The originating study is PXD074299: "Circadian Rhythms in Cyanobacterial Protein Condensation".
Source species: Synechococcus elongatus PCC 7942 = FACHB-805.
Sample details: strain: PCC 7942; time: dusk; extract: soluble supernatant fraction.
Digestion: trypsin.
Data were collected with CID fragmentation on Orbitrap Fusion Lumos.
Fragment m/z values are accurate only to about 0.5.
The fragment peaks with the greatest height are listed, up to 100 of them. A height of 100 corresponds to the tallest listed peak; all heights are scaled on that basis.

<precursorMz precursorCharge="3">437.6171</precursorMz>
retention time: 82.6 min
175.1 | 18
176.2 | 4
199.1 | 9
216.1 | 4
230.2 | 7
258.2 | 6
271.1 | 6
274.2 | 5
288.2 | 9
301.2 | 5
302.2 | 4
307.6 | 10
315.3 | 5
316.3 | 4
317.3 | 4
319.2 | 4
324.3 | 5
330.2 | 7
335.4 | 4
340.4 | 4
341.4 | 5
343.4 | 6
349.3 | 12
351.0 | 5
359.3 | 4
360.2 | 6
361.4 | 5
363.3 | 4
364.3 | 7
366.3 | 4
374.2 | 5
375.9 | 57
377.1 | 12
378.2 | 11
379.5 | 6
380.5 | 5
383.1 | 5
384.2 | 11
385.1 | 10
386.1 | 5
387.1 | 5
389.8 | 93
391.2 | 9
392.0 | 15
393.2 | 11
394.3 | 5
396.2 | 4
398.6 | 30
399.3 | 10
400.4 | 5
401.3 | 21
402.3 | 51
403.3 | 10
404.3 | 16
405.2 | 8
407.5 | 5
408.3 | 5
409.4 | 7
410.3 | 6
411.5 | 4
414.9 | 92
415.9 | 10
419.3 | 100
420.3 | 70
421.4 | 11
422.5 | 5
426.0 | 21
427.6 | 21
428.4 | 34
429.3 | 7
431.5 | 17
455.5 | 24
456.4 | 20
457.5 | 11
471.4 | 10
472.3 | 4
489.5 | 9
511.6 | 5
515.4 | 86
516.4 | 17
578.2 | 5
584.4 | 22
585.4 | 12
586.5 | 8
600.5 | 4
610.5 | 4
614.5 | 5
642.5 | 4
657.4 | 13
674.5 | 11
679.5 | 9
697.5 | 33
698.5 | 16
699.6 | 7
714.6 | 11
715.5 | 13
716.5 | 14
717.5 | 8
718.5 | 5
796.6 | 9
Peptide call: [+229.1629]-LLPGSVLNLR, probability 99%
Modifications: a TMT 6/10/11-plex tag on the N-terminus | Elemental formula: C57[13C]4H108N15[15N]O15 | Calculated monoisotopic mass: 1309.8285 Da | Precursor mass error: +0.8 ppm | Backbone bonds with an ion: 7 of 9 | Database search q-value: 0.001 | Source protein: Nitrogen assimilation regulatory protein (Synpcc7942_1527, Q31N12) | Precursor neutral mass: 1309.829 Da
Peaks accounted for: 175.1 is y1, 288.2 is y2, 343.4 is b1, 349.3 is b5++, 389.8 is b6-H2O++, 398.6 is b6++, 402.3 is y3, 403.3 is y3 isotope, 428.4 is a2 or y8++, 455.5 is b7++, 515.4 is y4, 516.4 is y4 isotope, 610.5 is b4, 614.5 is y5, 679.5 is b5-H2O, 697.5 is b5, 698.5 is b5 isotope, 796.6 is b6